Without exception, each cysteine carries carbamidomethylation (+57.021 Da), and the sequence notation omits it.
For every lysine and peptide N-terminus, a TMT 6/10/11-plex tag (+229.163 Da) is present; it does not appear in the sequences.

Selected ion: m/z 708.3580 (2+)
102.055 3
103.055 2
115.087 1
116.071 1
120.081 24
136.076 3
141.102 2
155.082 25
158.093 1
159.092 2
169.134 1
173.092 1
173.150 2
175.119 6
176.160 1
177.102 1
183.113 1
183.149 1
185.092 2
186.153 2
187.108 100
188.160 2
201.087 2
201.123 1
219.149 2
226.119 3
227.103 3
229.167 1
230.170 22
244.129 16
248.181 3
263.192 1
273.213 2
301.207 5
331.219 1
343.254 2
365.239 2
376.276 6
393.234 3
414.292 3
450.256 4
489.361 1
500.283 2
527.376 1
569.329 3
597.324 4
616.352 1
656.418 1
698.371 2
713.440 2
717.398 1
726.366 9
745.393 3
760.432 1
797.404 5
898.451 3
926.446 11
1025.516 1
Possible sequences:
1. YGFEAEVFGPA	almost certain, 99%
Calculated monoisotopic mass: 1414.6972 Da | Precursor error: +3.0 ppm | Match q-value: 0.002 | Observed mass: 1414.701 Da
Peaks accounted for: y2+ (187.108), GP internal (155.082), Imm-F (120.081), cleaved tag (230.170), y3+ (244.129), b6+ (926.446), b4+ (726.366), b5+ (797.404), b3+ (597.324), b2+ (450.256), Imm-Y (136.076), y3-H2O+ (226.119), a3+ (569.329), b1+ (393.234), a6+ (898.451), Imm-E (102.055), a4+ (698.371), EA internal (201.087), a1+ (365.239), b7+ (1025.516), EA-CO internal (173.092)

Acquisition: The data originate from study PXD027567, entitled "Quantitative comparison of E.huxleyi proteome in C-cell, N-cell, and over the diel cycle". The sample was taken from Emiliania huxleyi. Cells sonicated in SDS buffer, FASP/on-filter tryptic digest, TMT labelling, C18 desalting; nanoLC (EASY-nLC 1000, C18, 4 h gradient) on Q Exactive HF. Cleavage enzyme: trypsin. Acquisition details: instrument Q Exactive HF, fragmentation HCD.